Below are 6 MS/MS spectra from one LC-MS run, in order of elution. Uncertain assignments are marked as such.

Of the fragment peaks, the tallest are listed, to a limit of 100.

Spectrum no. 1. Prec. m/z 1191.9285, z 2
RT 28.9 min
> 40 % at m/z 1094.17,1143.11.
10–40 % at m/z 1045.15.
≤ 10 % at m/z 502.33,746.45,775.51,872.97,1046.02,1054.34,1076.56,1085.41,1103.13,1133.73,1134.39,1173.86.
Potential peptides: {"ARIYS[Phospho]SDS[Phospho]DEGS[Phospho]EEDKAQR": "less likely", "ARIYSS[Phospho]DS[Phospho]DEGS[Phospho]EEDKAQR": "less likely"}
Same sequence; the site is what is uncertain.
Peak labels (top candidate): 502.33 [y4]; 746.45 [y6]; 775.51 [b7-98]; 1143.11 [precursor-98^2]

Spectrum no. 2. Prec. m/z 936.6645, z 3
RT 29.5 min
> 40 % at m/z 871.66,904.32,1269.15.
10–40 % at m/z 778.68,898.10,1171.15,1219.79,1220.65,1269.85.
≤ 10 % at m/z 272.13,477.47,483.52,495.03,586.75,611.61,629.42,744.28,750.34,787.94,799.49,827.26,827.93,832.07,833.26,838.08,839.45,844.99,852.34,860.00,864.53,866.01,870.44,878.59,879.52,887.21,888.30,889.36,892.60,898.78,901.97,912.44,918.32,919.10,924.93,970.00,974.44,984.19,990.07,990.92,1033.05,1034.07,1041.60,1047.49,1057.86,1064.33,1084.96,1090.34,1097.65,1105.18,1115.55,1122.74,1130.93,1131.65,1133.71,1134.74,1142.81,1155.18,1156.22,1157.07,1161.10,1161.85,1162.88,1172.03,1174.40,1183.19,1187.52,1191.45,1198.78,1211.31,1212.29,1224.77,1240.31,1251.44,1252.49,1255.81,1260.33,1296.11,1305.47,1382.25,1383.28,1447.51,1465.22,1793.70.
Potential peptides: {"AQEDGQDS[Phospho]EDGPRGGS[Phospho]S[Phospho]EELHDPR": "highly likely"}
Precursor error: -1.1 ppm
Backbone bonds with an ion: 5 of 23
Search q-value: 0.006
Peak labels: 272.13 [y2]; 744.28 [b7]; 778.68 [y14-98^2]; 827.26 [y14^2]; 904.32 [precursor-98^3]; 984.19 [y17-98^2]; 1033.05 [y17^2]; 1041.60 [y18-98^2]; 1090.34 [y18^2]; 1155.18 [b10]; 1156.22 [b10+i]; 1191.45 [y21-98^2]; 1219.79 [b22-98^2]; 1240.31 [y21^2]; 1260.33 [b22-18^2 or b22-17^2]; 1269.15 [b22^2]; 1296.11 [y22-18^2]

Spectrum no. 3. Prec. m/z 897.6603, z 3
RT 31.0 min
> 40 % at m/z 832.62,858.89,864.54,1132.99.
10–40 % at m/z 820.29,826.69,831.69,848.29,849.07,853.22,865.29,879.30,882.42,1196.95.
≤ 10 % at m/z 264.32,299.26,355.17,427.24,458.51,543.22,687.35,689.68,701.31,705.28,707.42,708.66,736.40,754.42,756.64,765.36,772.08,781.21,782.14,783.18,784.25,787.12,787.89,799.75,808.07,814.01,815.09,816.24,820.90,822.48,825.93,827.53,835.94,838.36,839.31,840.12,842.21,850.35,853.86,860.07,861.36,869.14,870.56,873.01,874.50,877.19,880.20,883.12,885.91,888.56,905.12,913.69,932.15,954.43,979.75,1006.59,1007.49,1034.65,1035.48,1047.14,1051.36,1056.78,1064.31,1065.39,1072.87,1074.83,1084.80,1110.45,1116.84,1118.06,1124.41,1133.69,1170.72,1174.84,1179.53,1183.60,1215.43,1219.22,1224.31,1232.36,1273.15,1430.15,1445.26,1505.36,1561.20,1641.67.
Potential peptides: {"NLAKPGVTS[Phospho]TS[Phospho]DS[Phospho]EDEDDQEGEK": "less likely", "NLAKPGVT[Phospho]S[Phospho]TSDS[Phospho]EDEDDQEGEK": "less likely", "NLAKPGVTS[Phospho]T[Phospho]SDS[Phospho]EDEDDQEGEK": "less likely", "NLAKPGVTS[Phospho]T[Phospho]S[Phospho]DSEDEDDQEGEK": "less likely"}
Same sequence; the site is what is uncertain.
Peak labels (top candidate): 299.26 [b3]; 427.24 [b4]; 705.28 [y6]; 765.36 [b14-98^2]; 820.29 [y7]; 864.54 [precursor-98^3]; 1035.48 [y18-98^2]; 1051.36 [b18^2]; 1064.31 [y9]; 1132.99 [y19^2]; 1183.60 [y21-98^2]; 1196.95 [y20^2]

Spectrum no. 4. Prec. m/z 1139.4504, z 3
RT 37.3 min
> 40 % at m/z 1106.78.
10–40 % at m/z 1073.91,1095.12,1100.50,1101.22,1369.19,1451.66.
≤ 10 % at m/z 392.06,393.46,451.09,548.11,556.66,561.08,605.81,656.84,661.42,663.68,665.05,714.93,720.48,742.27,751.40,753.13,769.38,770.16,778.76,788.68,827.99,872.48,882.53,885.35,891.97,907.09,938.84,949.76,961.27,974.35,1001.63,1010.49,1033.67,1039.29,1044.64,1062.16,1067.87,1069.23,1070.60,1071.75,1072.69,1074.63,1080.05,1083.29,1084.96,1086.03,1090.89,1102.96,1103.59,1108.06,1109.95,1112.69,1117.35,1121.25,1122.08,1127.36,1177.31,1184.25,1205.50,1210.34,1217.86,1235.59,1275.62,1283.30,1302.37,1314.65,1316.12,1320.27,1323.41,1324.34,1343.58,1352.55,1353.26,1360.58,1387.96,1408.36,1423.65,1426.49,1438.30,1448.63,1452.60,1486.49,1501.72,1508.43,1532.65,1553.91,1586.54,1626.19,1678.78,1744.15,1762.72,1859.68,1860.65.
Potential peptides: {"SNTTC[Carbamidomethyl]DGDKES[Phospho]EIEDVETDSGNS[Phospho]PEDLRR selected as M+1": "about even", "SNTTC[Carbamidomethyl]DGDKES[Phospho]EIEDVETDS[Phospho]GNSPEDLRR selected as M+1": "about even"}
Same sequence; the site is what is uncertain.
Peak labels (top candidate): 393.46 [y6^2]; 605.81 [y10^2]; 665.05 [y12-98^2]; 827.99 [y14^2]; 1103.59 [b19^2]; 1106.78 [precursor-98^3]; 1112.69 [y10-98]; 1283.30 [y21^2]; 1320.27 [y23-98^2]; 1369.19 [y23^2]; 1762.72 [b16-98]

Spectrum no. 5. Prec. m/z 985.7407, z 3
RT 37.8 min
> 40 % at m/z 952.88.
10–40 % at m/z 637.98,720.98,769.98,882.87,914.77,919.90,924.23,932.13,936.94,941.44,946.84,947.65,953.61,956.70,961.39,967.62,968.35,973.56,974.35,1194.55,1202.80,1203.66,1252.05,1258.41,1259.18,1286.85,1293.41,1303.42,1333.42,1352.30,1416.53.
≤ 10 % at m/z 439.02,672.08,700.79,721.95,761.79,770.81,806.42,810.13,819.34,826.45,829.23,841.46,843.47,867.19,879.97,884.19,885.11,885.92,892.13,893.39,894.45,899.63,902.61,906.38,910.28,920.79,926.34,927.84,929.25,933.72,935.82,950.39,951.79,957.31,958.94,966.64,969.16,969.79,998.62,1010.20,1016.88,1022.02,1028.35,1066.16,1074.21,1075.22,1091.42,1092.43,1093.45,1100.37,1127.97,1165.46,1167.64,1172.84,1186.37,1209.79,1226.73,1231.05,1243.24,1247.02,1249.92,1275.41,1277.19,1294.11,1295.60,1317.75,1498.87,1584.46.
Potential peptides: {"NHLSPQEGGATPQVPS[Phospho]PC[Carbamidomethyl]C[Carbamidomethyl]RFDS[Phospho]PR selected as M+1": "more likely than not", "NHLSPQEGGATPQ[Deamidated]VPS[Phospho]PC[Carbamidomethyl]C[Carbamidomethyl]RFDS[Phospho]PR": "less likely", "N[Deamidated]HLSPQEGGATPQVPS[Phospho]PC[Carbamidomethyl]C[Carbamidomethyl]RFDS[Phospho]PR": "less likely"}
A deamidated peptide is hard to tell from a heavier isotope of the unmodified one.
Peak labels (top candidate): 637.98 [y9^2]; 806.42 [b7]; 819.34 [y12^2]; 882.87 [y14-98^2]; 932.13 [y14^2]; 947.65 [y24^3]; 952.88 [precursor-98^3]; 969.79 [b18^2]; 973.56 [y15-18^2 or b10-18]; 1092.43 [b11]; 1093.45 [b11+i]; 1194.55 [y20-18^2]; 1209.79 [b22-98^2]; 1243.24 [y21-18^2]; 1252.05 [y21^2]; 1258.41 [b22^2]; 1293.41 [b23-98^2]; 1295.60 [y22^2]; 1317.75 [b13]; 1352.30 [y23^2]; 1416.53 [b14]

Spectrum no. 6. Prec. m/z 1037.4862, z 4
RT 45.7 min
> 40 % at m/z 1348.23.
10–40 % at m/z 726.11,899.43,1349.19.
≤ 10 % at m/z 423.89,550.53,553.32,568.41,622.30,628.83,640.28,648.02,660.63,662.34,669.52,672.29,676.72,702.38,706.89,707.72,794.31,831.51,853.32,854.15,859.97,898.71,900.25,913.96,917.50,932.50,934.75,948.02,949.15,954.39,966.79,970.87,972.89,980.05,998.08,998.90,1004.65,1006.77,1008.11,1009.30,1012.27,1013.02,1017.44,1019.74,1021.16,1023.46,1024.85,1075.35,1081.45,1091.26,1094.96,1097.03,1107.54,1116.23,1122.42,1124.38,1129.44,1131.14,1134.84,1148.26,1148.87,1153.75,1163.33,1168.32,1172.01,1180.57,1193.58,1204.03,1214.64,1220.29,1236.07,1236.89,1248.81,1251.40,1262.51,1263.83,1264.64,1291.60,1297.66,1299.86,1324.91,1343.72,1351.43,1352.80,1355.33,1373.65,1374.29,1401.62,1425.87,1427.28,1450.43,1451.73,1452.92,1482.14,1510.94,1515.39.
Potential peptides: {"MREIFVSESSQGVPAVDQKPSS[Phospho]PPPAPC[Carbamidomethyl]PSEIQMEPR selected as M+2": "more likely than not", "MREIFVSESSQGVPAVDQKPS[Phospho]SPPPAPC[Carbamidomethyl]PSEIQMEPR selected as M+2": "less likely"}
Same sequence; the site is what is uncertain.
Peak labels (top candidate): 726.11 [b13^2]; 853.32 [y15^2]; 899.43 [y24^3]; 1220.29 [b23-98^2]; 1343.72 [y11]; 1348.23 [y24^2]; 1352.80 [b26-98^2]; 1401.62 [b26^2 or b27-98^2]

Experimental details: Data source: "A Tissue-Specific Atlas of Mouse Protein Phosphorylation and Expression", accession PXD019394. Sampled organism(s): Mus musculus. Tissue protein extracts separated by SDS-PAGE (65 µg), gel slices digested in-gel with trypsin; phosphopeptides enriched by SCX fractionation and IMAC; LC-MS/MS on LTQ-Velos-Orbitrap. Experimental condition: run type: fraction series; material: testis; extract: phosphopeptides, SCX-IMAC enrichment; fraction: 10. Proteins were subjected to digestion with trypsin. The spectra were recorded with CID fragmentation. MS2 resolution: low (0.5 m/z tolerance).